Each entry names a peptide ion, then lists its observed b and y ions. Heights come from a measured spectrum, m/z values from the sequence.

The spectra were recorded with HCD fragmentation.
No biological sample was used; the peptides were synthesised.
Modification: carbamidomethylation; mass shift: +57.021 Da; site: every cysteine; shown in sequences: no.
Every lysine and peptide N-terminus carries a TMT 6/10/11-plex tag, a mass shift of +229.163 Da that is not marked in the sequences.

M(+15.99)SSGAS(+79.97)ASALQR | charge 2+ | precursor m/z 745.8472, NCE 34
175.119;100 [y1]
645.368;42 [y6]
377.206;19 [b1]
487.299;18 [y4]
416.262;16 [y3]
574.331;16 [y5]
303.178;12 [y2]
551.270;6 [b3]
464.238;5 [b2]
608.291;4 [b4]

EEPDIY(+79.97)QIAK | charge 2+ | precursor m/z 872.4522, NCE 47
359.213;100 [b1]
700.335;82 [b4]
488.255;63 [b2]
376.276;52 [y1]
447.313;42 [y2]
560.397;14 [y3]
813.419;13 [b5]
585.308;5 [b3]
688.456;5 [y4]
931.485;3 [y5]
1056.449;3 [b6]

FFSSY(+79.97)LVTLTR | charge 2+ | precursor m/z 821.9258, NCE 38
175.119;100 [y1]
377.239;96 [b1]
276.167;36 [y2]
524.307;34 [b2]
389.251;30 [y3]
490.298;27 [y4]
611.339;20 [b3]
941.401;18 [b5]
1054.485;18 [b6]
1266.613;13 [y10]
698.371;12 [b4]
1119.545;12 [y9]
1468.733;9 [b10]
589.367;8 [y5]
1153.553;8 [b7]
702.451;5 [y6]
1032.513;5 [y8]
945.481;3 [y7]
1254.601;2 [b8]

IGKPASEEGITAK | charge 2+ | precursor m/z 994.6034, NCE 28
757.534;100 [b3]
1231.673;89 [y10]
823.480;55 [y12++]
376.276;35 [y1]
548.361;33 [y3]
718.466;26 [y5]
343.254;21 [b1]
447.313;20 [y2]
1270.741;18 [b8]
847.509;16 [y6]
794.969;12 [y11++]
806.969;12 [b12++]
1063.583;12 [y8]
1440.846;11 [b10]
1541.894;10 [b11]
925.624;8 [b5]
1141.698;8 [b7]
720.927;7 [b10++]
771.451;7 [b11++]
1012.656;7 [b6]
1645.953;7 [y12]
976.551;6 [y7]
1612.931;5 [b12]
661.445;4 [y4]

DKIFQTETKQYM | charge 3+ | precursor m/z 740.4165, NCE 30
545.837;100 [b5++]
481.807;90 [b4++]
345.197;85 [b1]
660.882;68 [b7++]
408.273;66 [b3++]
351.731;44 [b2++]
899.486;38 [y5]
711.406;37 [b8++]
596.361;35 [b6++]
1129.576;35 [y7]
798.438;31 [y4]
938.026;29 [y11++]
890.035;25 [b9++]
1028.528;21 [y6]
150.058;18 [y1]
1404.703;13 [y9]
954.064;10 [b10++]
1090.666;10 [b5]
313.122;9 [y2]
702.455;9 [b2]
1320.756;7 [b7]

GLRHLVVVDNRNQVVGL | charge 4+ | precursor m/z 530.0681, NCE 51
132.102;100 [y1]
609.880;72 [b9++]
189.123;69 [y2]
453.298;55 [b6++]
502.832;50 [b7++]
403.764;43 [b5++]
347.222;24 [b4++]
400.276;19 [b2]
278.692;18 [b3++]
556.377;17 [b3]
666.901;16 [b10++]
287.192;14 [b1]
552.366;12 [b8++]
496.970;7 [b11+++]
534.984;7 [b12+++]
577.671;6 [b13+++]
288.192;5 [y3]
1004.657;5 [b7]
387.260;4 [y4]

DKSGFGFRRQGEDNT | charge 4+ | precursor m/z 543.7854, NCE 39
423.758;100 [b4++]
525.803;68 [b6++]
345.197;44 [b1]
497.292;38 [b5++]
120.066;37 [y1]
647.011;25 [b13+++]
503.961;22 [b9+++]
599.337;17 [b7++]
451.927;16 [b8+++]
609.982;15 [y14+++]
395.247;14 [b3++]
351.731;12 [b2++]
608.669;11 [b12+++]
685.025;8 [b14+++]
565.655;7 [b11+++]
677.388;6 [b8++]
735.840;5 [y13++]
234.108;4 [y2]
561.768;2 [y9++]

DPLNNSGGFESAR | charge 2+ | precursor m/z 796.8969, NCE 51
345.197;100 [b1]
175.119;59 [y1]
442.250;25 [b2]
333.188;19 [y3]
555.334;16 [b3]
669.377;12 [b4]
246.156;10 [y2]
462.231;3 [y4]
723.342;3 [y7]
783.420;3 [b5]
609.299;2 [y5]
666.321;2 [y6]
810.374;2 [y8]
870.452;1 [b6]
927.473;1 [b7]
984.495;1 [b8]
1248.597;1 [y12]

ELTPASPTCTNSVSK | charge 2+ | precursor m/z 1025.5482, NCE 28
1026.567;100 [b8]
573.345;13 [b3]
472.297;4 [b2]
828.466;4 [b6]
359.213;3 [b1]
463.308;3 [y2]
1222.630;3 [y9]
1477.752;3 [y12]
376.276;2 [y1]
741.434;2 [b5]
739.380;1 [y12++]
1309.662;1 [y10]

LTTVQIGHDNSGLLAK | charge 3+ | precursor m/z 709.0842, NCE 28
597.838;100 [b9++]
447.313;99 [y2]
783.428;97 [b13++]
560.397;92 [y3]
698.375;78 [b11++]
726.886;70 [b12++]
730.502;70 [y5]
654.859;68 [b10++]
592.335;54 [y9++]
772.477;54 [b5]
540.324;52 [b8++]
839.970;52 [b14++]
376.276;50 [y1]
942.582;46 [b7]
931.577;44 [y7]
1046.604;44 [y8]
817.534;38 [y6]
620.846;36 [y10++]
885.561;31 [b6]
673.481;29 [y4]
644.418;24 [b4]
677.388;23 [y11++]
875.488;20 [b15++]
545.350;11 [b3]
1240.685;10 [y10]
343.254;9 [b1]
891.999;7 [y15++]
444.302;6 [b2]
741.417;4 [y12++]
841.475;4 [y14++]
1183.663;3 [y9]

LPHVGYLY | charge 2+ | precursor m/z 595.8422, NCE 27
448.763;100 [b6++]
505.305;57 [b7++]
367.232;43 [b5++]
577.366;32 [b3]
676.434;13 [b4]
295.165;10 [y2]
338.721;10 [b4++]
343.254;9 [b1]
733.456;8 [b5]
896.519;8 [b6]
440.307;3 [b2]
614.318;3 [y5]
848.430;3 [y7]
182.081;2 [y1]
1009.603;2 [b7]
458.229;1 [y3]

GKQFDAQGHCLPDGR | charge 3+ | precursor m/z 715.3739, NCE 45
232.140;100 [y2]
517.805;46 [b5++]
175.119;25 [y1]
444.220;17 [y4]
645.864;17 [b8++]
1034.604;17 [b5]
617.353;16 [b7++]
717.335;12 [y6]
1110.511;11 [y10]
553.324;8 [b6++]
557.304;7 [y5]
911.415;7 [y8]
347.167;6 [y3]
287.192;5 [b1]
386.758;5 [b3++]
644.450;4 [b2]
854.394;4 [y7]
1105.641;4 [b6]
1233.699;4 [b7]
1290.721;4 [b8]
322.728;3 [b2++]
460.292;3 [b4++]
714.393;3 [b9++]
772.508;3 [b3]
919.577;2 [b4]
1039.474;2 [y9]
1225.538;2 [y11]
1372.606;1 [y12]